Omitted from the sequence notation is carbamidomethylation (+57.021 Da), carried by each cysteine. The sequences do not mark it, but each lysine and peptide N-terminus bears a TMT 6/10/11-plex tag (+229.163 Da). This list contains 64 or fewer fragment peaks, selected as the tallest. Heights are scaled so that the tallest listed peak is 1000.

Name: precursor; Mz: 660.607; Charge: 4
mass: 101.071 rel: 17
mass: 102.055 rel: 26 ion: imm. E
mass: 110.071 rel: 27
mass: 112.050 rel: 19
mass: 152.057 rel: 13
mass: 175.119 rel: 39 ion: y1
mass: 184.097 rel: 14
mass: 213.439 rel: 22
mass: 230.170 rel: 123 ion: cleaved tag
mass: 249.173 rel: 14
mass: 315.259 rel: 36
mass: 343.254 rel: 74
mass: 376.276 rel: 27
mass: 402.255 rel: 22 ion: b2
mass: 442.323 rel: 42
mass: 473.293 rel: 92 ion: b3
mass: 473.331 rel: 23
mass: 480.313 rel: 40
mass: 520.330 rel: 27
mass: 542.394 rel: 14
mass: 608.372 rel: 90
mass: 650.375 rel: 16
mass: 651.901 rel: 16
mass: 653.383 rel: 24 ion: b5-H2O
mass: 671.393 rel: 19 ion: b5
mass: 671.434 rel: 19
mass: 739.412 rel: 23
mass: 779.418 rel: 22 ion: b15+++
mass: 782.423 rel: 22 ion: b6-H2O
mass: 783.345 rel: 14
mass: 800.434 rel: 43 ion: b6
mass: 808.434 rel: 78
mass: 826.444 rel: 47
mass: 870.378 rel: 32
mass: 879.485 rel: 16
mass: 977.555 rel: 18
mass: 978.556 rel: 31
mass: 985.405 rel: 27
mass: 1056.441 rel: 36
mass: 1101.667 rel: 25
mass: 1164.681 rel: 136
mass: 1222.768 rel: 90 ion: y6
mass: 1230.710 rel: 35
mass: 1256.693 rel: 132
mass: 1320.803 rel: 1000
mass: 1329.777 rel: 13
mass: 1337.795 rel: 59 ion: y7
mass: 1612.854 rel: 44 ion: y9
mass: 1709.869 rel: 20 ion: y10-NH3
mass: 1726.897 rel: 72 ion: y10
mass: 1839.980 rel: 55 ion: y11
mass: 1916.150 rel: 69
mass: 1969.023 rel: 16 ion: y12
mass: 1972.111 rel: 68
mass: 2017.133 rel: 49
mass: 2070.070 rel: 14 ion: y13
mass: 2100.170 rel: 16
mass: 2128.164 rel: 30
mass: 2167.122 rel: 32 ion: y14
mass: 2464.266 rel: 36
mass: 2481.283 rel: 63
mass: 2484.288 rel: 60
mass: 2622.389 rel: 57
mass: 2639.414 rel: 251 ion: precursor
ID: ATAPTELNCDDFKKGER - confident, 99%
Modifications: only the fixed ones; Elemental formula: C105[13C]12H190N27[15N]3O36S; Matched intensity: 29%; Backbone bonds with an ion: 11 of 16; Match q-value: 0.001; Protein match: Serine protease inhibitor Kazal-type 5 (SPINK5, Q9NQ38); Taxon: Homo sapiens; Order not fixed by the main ion series: A1-T2, C9-D10, F12-G15

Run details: The sample was obtained from Homo sapiens. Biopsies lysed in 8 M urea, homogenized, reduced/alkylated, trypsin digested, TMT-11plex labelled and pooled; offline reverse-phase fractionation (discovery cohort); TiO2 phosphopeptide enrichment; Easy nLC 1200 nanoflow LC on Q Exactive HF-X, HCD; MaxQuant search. Sample details: material: esophageal biopsy; multiplexed: Barrett's esophagus, paired adjacent normal and non-Barrett's control biopsies. Protein cleavage by trypsin. The mass spectrometer was Q Exactive HF-X. Peaks come from MaxQuant's processed lists, in which most multiply charged fragments are given as 1+.